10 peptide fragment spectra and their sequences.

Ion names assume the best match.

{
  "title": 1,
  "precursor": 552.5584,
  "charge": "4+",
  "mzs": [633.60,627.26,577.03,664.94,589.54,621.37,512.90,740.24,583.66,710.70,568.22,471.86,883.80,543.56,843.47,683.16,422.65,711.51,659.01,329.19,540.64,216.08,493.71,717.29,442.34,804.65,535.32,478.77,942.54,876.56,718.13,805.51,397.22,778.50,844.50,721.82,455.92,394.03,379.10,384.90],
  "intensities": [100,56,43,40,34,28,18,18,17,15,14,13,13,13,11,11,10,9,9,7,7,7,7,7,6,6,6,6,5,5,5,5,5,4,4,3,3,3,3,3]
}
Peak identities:
ion	m/z
y9++	512.90
y10++	577.03
y11++	633.60
y12++	683.16
y13++	740.24
y14++	804.65
y16++	883.80
y16+++	589.54
y18+++	664.94
b2	216.08
b3	329.19
b4	442.34
b8	843.47
b9	942.54
b9++	471.86
y11+++ or b8++	422.65
y17-H2O+++ or y17-NH3+++	621.37
y17+++ or b12-H2O++	627.26
b8 isotope	844.50
Proposed sequence: TNIIGTENVLQSAIHQNVKK [0.90]
Mods: none
Theoretical neutral mass: 2206.2070 Da
Mass error: -1.1 ppm
Intensity explained: 74%
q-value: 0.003
Order taken from the database: T1-N2, G5-T6, S12-K20

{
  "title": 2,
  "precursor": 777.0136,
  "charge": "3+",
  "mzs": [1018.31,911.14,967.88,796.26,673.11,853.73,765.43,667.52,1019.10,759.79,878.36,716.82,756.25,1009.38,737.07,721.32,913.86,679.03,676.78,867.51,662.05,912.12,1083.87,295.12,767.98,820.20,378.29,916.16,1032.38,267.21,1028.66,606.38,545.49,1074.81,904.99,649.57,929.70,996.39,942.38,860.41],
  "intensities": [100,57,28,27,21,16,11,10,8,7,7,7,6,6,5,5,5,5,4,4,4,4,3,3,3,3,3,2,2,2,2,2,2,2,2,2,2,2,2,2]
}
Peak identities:
ion	m/z
y9++	545.49
y13++	796.26
y14++	853.73
y15++	911.14
y16++	967.88
b2	295.12
y17-H2O+++	673.11
b6-H2O	721.32
a2	267.21
y8 or y17++	1018.31
Proposed sequence: YMTIDDPEQFAQDHLAFC[Carbamidomethyl]K [0.90]
Mods: carbamidomethylation on C18
Theoretical neutral mass: 2328.0191 Da
Mass error: -0.1 ppm
Intensity explained: 67%
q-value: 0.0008
Order taken from the database: Y1-M2, P7-F10, A11-K19

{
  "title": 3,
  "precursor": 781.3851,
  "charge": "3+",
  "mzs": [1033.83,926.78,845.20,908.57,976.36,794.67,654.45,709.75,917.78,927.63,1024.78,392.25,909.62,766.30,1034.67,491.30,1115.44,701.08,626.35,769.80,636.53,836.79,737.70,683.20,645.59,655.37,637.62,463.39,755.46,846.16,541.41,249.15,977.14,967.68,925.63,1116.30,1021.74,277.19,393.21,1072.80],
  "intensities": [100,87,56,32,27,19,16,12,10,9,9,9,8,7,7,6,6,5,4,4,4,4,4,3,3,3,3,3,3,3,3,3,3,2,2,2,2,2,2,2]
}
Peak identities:
ion	m/z
y12++	709.75
y14++	794.67
y15++	845.20
y16++	926.78
y17++	976.36
y18++	1033.83
b2	277.19
b3	392.25
b4	491.30
b5	654.45
b6	755.46
b8	925.63
y16-H2O++	917.78
y18-H2O++	1024.78
a2	249.15
a5	626.35
b3 isotope	393.21
b5 isotope	655.37
Proposed sequence: LYDVYTGIQNGTLEDKNGWR [0.90]
Mods: none
Theoretical neutral mass: 2341.1339 Da
Mass error: -0.2 ppm
Intensity explained: 75%
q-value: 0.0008
Order taken from the database: L1-Y2, G7-I8, Q9-R20

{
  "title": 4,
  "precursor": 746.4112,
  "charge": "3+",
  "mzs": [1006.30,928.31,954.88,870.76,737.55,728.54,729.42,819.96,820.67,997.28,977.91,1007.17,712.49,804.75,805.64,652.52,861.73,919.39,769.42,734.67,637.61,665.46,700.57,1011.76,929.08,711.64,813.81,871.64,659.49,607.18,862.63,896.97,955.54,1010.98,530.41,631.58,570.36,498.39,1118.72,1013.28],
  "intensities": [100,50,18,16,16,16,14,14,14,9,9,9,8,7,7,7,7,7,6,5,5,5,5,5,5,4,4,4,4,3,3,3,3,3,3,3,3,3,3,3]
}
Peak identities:
ion	m/z
y15++	819.96
y16++	870.76
y17++	928.31
y18++	977.91
y19++	1006.30
b5	498.39
y19-H2O++	997.28
Proposed sequence: LIGVDTPETVKPNTPVQPFGK [0.90]
Mods: none
Theoretical neutral mass: 2236.2103 Da
Mass error: +0.6 ppm
Intensity explained: 49%
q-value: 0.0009
Order taken from the database: P7-K21

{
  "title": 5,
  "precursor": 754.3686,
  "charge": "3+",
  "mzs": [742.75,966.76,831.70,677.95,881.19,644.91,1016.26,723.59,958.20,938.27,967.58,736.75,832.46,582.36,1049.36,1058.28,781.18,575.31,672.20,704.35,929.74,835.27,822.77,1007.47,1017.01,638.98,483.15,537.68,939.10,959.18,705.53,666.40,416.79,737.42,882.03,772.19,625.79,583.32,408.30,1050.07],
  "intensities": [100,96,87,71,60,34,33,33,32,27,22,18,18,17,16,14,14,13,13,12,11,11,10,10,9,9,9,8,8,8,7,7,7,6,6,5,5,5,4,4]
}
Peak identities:
ion	m/z
y5	575.31
y6	704.35
y7++	416.79
y11++	666.40
y12++	723.59
y13++	781.18
y14++	831.70
y15++	881.19
y16++	938.27
y16+++	625.79
y17++	966.76
y17+++	644.91
y18++	1016.26
y18+++	677.95
b6-H2O or b16+++	582.36
b19-H2O++ or b19-NH3++	1049.36
y6 isotope	705.53
Proposed sequence: ETVGNVTDNKELEKEGQQDK [0.99]
Mods: none
Theoretical neutral mass: 2260.0819 Da
Mass error: +0.9 ppm
Intensity explained: 61%
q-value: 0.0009
Order taken from the database: E1-T2, K10-E13, G16-K20

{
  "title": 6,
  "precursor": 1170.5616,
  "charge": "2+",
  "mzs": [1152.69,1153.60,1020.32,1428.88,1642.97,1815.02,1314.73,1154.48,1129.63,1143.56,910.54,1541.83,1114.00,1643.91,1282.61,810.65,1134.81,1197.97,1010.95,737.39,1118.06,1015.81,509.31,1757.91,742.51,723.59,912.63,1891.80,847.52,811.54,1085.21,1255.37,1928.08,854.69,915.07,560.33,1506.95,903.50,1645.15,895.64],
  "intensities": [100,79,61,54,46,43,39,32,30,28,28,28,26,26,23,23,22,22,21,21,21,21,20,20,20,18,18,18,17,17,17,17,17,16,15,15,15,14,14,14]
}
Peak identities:
ion	m/z
y5	560.33
y6	723.59
y7	810.65
y12	1314.73
y13	1428.88
y14	1541.83
y15	1642.97
y16	1757.91
y17	1815.02
y18	1928.08
y20++	1085.21
y21++	1114.00
b9	912.63
b5-NH3	509.31
b9-NH3	895.64
y15 isotope	1643.91
Proposed sequence: NGLQLGDTLNC[Carbamidomethyl]SGAESYKEGVK [0.99]
Mods: carbamidomethylation on C11
Theoretical neutral mass: 2339.1063 Da
Mass error: +1.0 ppm
Intensity explained: 39%
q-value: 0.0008
Order taken from the database: L3-Q4, C11-E15, K18-K22

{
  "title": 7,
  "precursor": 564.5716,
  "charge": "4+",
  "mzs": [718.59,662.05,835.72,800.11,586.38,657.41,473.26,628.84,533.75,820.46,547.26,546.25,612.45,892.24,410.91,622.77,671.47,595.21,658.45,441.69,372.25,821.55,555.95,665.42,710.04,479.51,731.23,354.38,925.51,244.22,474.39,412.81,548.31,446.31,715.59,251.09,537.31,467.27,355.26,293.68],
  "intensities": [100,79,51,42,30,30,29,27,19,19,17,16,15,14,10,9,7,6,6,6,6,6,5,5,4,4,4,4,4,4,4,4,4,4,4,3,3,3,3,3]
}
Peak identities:
ion	m/z
y2	244.22
y3	372.25
y4	473.26
y5	586.38
y5++	293.68
y6	657.41
y7	820.46
y7++	410.91
y8++	467.27
b11++	612.45
b12++	662.05
b13++	718.59
b14++	800.11
b14+++	533.75
b15++	835.72
b16++	892.24
b17+++	628.84
y4 isotope	474.39
y6 isotope	658.45
Proposed sequence: KKLEPQDIAEAVLYALTQPK [0.90]
Mods: none
Theoretical neutral mass: 2254.2573 Da
Mass error: +0.0 ppm
Intensity explained: 80%
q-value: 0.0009
Order taken from the database: K1-A11, P19-K20

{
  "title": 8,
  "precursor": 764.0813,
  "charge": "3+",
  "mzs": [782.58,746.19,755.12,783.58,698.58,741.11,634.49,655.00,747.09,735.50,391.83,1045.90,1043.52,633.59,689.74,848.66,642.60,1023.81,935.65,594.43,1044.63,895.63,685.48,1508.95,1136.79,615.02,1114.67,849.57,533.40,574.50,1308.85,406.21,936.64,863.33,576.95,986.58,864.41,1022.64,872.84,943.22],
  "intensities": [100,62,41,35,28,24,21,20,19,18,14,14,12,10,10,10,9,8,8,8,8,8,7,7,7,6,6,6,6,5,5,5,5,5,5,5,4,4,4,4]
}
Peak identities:
ion	m/z
y7	685.48
y8	782.58
y8++	391.83
y9	895.63
y10	1023.81
y19++	1045.90
y20+++	735.50
b7++	406.21
b10++	576.95
b11++	634.49
b12++	698.58
b13	1508.95
b13++	755.12
b9-NH3	1022.64
b13-H2O++	746.19
b17-H2O++	943.22
b12-H2O++ or b12-NH3++	689.74
y8 isotope	783.58
Proposed sequence: SITEDKHLDLDQIPPISVAAK [0.90]
Mods: none
Theoretical neutral mass: 2289.2216 Da
Mass error: +0.2 ppm
Intensity explained: 67%
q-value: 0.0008
Order taken from the database: T3-H7, L8-L10, P15-K21

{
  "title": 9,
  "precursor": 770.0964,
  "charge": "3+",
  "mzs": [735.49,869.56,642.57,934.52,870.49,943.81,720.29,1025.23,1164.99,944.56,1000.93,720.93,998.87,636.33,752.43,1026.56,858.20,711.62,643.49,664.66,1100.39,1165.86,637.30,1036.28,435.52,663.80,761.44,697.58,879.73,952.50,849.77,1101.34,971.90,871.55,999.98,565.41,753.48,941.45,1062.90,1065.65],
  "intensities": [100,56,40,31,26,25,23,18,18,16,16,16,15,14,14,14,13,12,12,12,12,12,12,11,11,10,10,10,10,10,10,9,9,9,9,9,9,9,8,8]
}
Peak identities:
ion	m/z
y8	869.56
y8++	435.52
y17++	941.45
y18++	998.87
y19++	1062.90
b9	1026.56
b12++	663.80
b13++	720.29
b10-H2O	1065.65
b13-H2O++	711.62
y8 isotope	870.49
Proposed sequence: ALKDVEKELGQDIPLVINGEK [0.90]
Mods: none
Theoretical neutral mass: 2307.2686 Da
Mass error: -0.5 ppm
Intensity explained: 28%
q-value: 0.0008
Order taken from the database: A1-L2, V5-L9, G10-D12, P14-K21

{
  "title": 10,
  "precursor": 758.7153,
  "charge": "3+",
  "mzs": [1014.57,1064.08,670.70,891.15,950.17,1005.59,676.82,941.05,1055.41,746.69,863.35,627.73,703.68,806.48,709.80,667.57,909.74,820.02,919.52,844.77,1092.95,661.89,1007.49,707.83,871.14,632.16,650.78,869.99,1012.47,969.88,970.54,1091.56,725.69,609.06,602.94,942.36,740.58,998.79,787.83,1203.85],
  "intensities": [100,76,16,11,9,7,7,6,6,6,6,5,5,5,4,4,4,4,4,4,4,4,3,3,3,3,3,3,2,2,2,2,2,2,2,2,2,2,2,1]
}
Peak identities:
ion	m/z
y18++	1007.49
b14++	806.48
b15++	871.14
b17++	950.17
b18++	1014.57
b19++	1064.08
b18-H2O+++	670.70
Proposed sequence: LFEITGLKDLMHVNEGTEVE [0.90]
Mods: none
Theoretical neutral mass: 2273.1249 Da
Mass error: -0.4 ppm
Intensity explained: 63%
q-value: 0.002
Order taken from the database: L1-F2, E3-N14, G16-T17

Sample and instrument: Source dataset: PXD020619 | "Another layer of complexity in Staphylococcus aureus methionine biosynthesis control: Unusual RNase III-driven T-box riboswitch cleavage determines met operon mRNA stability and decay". Organism: Staphylococcus aureus subsp. aureus str. Newman. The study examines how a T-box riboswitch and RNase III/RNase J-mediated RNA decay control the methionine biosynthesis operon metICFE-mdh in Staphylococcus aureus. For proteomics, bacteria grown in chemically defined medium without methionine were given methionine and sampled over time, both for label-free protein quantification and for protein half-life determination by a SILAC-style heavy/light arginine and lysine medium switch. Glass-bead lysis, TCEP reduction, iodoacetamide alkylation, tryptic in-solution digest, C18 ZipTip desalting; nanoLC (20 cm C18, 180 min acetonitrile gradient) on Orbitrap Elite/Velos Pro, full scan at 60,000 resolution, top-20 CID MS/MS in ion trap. The digest was prepared with trypsin. Fragments were measured at unit resolution, so match them within 0.5 m/z.